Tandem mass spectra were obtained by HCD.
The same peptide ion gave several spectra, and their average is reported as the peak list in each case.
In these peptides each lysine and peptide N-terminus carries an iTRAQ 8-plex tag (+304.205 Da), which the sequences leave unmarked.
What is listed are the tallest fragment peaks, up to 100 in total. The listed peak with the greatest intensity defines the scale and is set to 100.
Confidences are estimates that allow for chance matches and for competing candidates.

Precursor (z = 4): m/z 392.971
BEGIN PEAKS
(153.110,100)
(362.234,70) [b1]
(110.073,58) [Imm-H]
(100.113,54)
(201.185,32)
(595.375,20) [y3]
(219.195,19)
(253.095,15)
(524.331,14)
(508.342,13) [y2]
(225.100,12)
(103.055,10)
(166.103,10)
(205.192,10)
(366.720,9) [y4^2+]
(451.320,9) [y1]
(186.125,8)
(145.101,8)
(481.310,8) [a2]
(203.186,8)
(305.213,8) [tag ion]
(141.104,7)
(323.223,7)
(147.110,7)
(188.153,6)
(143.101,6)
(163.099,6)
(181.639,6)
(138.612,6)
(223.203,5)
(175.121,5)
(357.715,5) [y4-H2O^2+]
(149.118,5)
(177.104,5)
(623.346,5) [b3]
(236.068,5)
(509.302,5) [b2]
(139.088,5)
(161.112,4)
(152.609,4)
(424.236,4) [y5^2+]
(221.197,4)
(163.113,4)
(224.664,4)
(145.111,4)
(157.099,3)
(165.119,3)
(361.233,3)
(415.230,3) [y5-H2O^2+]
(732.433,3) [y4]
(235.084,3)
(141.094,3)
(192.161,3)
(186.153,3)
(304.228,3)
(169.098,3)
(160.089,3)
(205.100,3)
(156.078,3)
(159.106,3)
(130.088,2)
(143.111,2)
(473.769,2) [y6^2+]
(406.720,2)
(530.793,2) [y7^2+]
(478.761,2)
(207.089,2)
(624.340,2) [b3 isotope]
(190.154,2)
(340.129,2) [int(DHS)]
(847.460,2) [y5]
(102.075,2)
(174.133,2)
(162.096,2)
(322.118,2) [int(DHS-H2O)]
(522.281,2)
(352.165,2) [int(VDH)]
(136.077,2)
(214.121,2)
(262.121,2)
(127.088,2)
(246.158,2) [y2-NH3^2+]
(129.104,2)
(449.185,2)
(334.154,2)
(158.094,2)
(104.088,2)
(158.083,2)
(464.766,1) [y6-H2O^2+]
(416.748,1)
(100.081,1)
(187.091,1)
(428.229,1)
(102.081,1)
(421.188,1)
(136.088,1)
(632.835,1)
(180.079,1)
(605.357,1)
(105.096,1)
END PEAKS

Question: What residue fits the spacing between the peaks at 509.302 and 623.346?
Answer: Delta = 114.044; match: asparagine (N) (residue mass 114.043).

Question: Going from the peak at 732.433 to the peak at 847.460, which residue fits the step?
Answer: Between the peaks lies a gap of 115.027, matching aspartate (D), for which the residue mass is 115.027.

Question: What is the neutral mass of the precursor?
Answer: 1567.855 Da [(m/z − 1.00728) × 4].

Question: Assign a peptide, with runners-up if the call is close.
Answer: GFNVDHSGK [confident]

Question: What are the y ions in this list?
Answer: y1, y2, y3, y4, y5, y6 and y7.